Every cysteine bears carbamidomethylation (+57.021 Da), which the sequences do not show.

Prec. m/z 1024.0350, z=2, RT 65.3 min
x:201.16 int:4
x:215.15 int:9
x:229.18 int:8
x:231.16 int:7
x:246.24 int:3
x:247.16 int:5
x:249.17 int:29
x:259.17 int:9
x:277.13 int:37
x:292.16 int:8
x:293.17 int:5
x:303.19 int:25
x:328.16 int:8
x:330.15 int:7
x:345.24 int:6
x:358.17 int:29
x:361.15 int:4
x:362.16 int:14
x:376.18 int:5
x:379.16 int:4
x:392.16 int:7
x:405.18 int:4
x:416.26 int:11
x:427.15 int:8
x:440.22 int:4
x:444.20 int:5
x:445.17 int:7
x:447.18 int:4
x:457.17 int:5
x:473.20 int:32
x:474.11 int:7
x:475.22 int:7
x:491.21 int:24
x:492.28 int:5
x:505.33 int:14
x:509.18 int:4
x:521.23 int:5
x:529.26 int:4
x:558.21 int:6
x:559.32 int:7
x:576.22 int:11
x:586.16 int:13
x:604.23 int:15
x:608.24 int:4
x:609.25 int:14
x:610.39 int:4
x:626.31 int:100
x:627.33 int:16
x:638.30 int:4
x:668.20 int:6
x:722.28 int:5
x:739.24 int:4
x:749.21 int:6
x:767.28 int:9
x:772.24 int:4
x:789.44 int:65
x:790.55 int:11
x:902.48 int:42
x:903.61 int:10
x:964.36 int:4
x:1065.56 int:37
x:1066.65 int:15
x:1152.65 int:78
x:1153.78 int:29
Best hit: EFVDLYQSYLYPLLGAR
Confidence in the match: confident, 99%
Molecular formula: C98H143N21O27
Calculated monoisotopic mass: 2046.0462 Da
Explained intensity: 76%
Backbone bonds with an ion: 14 of 16
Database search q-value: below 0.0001
Source protein: Uncharacterized protein YxbB (yxbB, P46326)
Location: 12-28
Species: Bacillus subtilis
Order not fixed by the main ion series: E1-F2, A16-R17
Peaks accounted for:
m/z 246.24: y2
m/z 303.19: y3
m/z 416.26: y4
m/z 529.26: y5
m/z 626.31: y6
m/z 789.44: y7
m/z 902.48: y8
m/z 1065.56: y9
m/z 1152.65: y10
m/z 277.13: b2
m/z 376.18: b3
m/z 491.21: b4
m/z 604.23: b5
m/z 767.28: b6
m/z 229.18: y2-NH3
m/z 259.17: b2-H2O
m/z 358.17: b3-H2O
m/z 473.20: b4-H2O
m/z 586.16: b5-H2O
m/z 964.36: b8-H2O
m/z 249.17: a2
m/z 576.22: a5
m/z 474.11: b4-H2O 13C
m/z 492.28: b4 13C
m/z 627.33: y6 13C
m/z 790.55: y7 13C
m/z 903.61: y8 13C
m/z 1066.65: y9 13C
m/z 1153.78: y10 13C

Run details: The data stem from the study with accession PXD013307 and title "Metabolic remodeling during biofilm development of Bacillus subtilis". The sample is from Bacillus subtilis subsp. subtilis NCIB 3610 = ATCC 6051 = DSM 10. Sample details: strain: NCIB 3610; material: pellicle biofilm cells; time: 32 h. The proteins had been digested by trypsin. The method of fragmentation was HCD. Expect fragment mass errors of up to 0.5 m/z.